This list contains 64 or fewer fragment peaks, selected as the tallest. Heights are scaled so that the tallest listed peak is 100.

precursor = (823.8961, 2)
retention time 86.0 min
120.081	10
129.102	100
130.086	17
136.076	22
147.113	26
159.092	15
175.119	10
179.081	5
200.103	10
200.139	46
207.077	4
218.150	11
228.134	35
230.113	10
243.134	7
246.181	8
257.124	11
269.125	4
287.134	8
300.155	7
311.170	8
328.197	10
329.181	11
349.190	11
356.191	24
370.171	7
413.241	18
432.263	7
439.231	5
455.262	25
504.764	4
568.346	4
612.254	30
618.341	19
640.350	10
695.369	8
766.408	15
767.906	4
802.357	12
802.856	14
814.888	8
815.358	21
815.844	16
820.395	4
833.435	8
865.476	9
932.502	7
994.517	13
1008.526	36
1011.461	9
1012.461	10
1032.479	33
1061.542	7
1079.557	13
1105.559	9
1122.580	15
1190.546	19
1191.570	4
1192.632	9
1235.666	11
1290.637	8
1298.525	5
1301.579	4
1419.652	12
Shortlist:
1. [Carbamidomethyl]-VATQGTPDSDWWVK (confidence 70%)
2. none of these (confidence 30%)
Precursor neutral mass: 1645.778 Da
Peak identities:
120.081	10 <?>
129.102	100 <a1>
130.086	17 <y1-NH3>
136.076	22 <?>
147.113	26 <y1>
159.092	15 <immonium W>
175.119	10 <?>
179.081	5 <?>
200.103	10 <?>
200.139	46 <a2>
207.077	4 <?>
218.150	11 <?>
228.134	35 <b2>
230.113	10 <internal-TQ>
243.134	7 <?>
246.181	8 <y2>
257.124	11 <?>
269.125	4 <internal-TQG-H2O>
287.134	8 <internal-TQG>
300.155	7 <?>
311.170	8 <b3-H2O>
328.197	10 <?>
329.181	11 <b3>
349.190	11 <?>
356.191	24 <?>
370.171	7 <?>
413.241	18 <?>
432.263	7 <y3>
439.231	5 <b4-H2O>
455.262	25 <?>
504.764	4 <?>
568.346	4 <?>
612.254	30 <?>
618.341	19 <y4>
640.350	10 <?>
695.369	8 <?>
766.408	15 <?>
767.906	4 <?>
802.357	12 <?>
802.856	14 <?>
814.888	8 <precursor-H2O^2+>
815.358	21 <?>
815.844	16 <?>
820.395	4 <y6>
833.435	8 <?>
865.476	9 <?>
932.502	7 <?>
994.517	13 <?>
1008.526	36 <?>
1011.461	9 <?>
1012.461	10 <?>
1032.479	33 <y8>
1061.542	7 <?>
1079.557	13 <?>
1105.559	9 <?>
1122.580	15 <?>
1190.546	19 <y10>
1191.570	4 <?>
1192.632	9 <?>
1235.666	11 <?>
1290.637	8 <?>
1298.525	5 <?>
1301.579	4 <y11-NH3>
1419.652	12 <y12>

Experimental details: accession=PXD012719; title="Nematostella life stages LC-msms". organism=Nematostella vectensis. Enzyme: trypsin. MS2 spectra: HCD, acquired on Q Exactive.